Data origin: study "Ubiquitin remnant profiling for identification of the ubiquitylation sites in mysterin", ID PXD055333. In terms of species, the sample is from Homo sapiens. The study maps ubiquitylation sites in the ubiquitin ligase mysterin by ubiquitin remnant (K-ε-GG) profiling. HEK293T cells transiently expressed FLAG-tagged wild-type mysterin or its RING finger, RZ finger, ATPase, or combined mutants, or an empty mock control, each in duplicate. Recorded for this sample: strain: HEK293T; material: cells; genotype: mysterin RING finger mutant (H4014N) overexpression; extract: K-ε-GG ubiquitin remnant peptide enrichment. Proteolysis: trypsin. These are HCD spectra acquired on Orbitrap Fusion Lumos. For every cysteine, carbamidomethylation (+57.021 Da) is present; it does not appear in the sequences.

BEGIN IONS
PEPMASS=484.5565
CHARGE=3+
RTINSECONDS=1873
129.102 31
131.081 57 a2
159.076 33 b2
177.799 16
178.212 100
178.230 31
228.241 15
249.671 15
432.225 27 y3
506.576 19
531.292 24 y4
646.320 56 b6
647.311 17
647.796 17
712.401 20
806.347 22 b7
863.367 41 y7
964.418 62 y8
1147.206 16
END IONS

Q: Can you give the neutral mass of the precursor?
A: With 1.00728 as the proton mass, (m/z − 1.00728) × 3 = 1450.648 Da.

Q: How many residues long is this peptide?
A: Peptide length = 12 residues.

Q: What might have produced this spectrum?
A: SASK[+114.0429]TGCDVQER (0.99)

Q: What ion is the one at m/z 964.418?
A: Identity of m/z 964.418: y8 - the last 8 residues (TGCDVQER), charge 1+.

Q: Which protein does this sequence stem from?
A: ATPase family gene 2 protein homolog B (AFG2B, Q9BVQ7), residues 574 to 585.